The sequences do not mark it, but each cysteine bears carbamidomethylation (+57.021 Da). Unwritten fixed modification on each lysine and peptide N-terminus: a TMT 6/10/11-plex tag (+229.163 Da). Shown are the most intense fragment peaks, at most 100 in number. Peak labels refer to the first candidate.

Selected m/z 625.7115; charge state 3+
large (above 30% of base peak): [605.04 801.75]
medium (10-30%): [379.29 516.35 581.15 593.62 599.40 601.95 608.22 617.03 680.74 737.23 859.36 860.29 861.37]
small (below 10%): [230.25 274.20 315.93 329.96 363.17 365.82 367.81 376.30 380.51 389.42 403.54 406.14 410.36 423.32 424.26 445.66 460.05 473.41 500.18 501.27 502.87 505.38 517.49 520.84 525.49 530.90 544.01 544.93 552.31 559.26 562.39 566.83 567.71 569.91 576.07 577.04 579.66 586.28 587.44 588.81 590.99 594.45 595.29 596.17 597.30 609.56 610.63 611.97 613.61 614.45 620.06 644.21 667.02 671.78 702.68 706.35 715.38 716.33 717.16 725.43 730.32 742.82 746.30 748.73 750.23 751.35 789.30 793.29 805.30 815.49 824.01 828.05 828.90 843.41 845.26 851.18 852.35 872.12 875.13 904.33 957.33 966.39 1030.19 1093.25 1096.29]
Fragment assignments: b10++ = 801.75, b8++ = 680.74, y4 = 516.35, b6++ = 581.15, b9++ = 737.23, y2 = 274.20, b3++ = 403.54, y4 isotope = 517.49, y6 = 715.38, y7 = 843.41, y6 isotope = 716.33
Suggested sequence: KAFLNQAQIEVR
Confidence: very high, 99%
Alternative assignments: nothing close
PTMs: only the fixed ones | Molecular formula: C79[13C]8H145N21[15N]2O22 | Monoisotopic mass: 1874.1144 Da | Error: -0.9 ppm | Explained intensity: 22% | Cleavages seen: 6 of 11 | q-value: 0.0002 | Precursor neutral mass: 1874.113 Da

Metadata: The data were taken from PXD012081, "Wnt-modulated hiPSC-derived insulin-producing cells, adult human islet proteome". The sample was obtained from Homo sapiens. The sample: run type: fraction series; material: hiPSC-derived pancreatic endocrine cells and adult pancreatic islets (mixed in TMT pool); extract: basic pH reversed-phase peptide fraction. Protein digestion was performed with trypsin. Mass spectrometer Orbitrap Fusion, fragmentation CID. Fragment masses are of low resolution, good to about 0.5 m/z.